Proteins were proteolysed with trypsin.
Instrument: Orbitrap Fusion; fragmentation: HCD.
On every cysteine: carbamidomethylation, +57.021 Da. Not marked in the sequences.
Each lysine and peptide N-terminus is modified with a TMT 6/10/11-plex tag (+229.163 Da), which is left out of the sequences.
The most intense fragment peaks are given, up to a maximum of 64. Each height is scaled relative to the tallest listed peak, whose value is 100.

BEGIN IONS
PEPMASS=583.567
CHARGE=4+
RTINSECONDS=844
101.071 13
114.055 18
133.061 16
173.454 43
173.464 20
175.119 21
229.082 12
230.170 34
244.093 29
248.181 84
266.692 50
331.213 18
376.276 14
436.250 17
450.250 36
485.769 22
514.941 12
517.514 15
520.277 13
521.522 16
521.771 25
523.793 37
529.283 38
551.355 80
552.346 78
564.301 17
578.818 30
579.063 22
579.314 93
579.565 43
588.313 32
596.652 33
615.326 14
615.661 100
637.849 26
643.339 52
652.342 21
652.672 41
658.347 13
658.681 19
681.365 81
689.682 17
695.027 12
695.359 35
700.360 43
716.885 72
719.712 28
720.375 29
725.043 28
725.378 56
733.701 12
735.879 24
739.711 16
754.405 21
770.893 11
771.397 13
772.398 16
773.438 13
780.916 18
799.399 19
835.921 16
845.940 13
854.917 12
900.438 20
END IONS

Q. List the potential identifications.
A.
  REQGAQASVENAAEEKR [0.99]

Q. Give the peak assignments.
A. Imm-Q (101.071), y1 (175.119), intact tag (230.170), EN internal (244.093), y2^2+ (266.692), y3^2+ (331.213), b6^2+ (450.250), b7^2+ (485.769), b8-H2O^2+ (520.277), y7^2+ (523.793), b8^2+ (529.283), b9^2+ (578.818), prec-H2O^4+ (579.063), prec-NH3^4+ (579.314), prec-NH3^4+ isotope (579.565), y8^2+ (588.313), y9^2+ (637.849), b10^2+ (643.339), y10^2+ (681.365), b11^2+ (700.360), y11^2+ (716.885), b16^3+ (719.712), b12^2+ (735.879), b5-NH3 (754.405), b13^2+ (771.397), y12-NH3^2+ (772.398), y4-NH3 (773.438), y12^2+ (780.916), b14^2+ (835.921), b15^2+ (900.438)

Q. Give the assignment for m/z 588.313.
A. Ion y8^2+ is the peak at m/z 588.313: the last 8 residues (ENAAEEKR), charge 2+.

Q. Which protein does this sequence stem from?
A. Leucine-rich repeat-containing protein 37A (LRRC37A, A6NMS7), residues 1189 to 1205; number of other genes with the same peptide: 1.

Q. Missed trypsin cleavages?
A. Yes: after R1 and K16 (2 in all).

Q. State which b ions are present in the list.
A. b6, b7, b8, b9, b10, b11, b12, b13, b14, b15 and b16.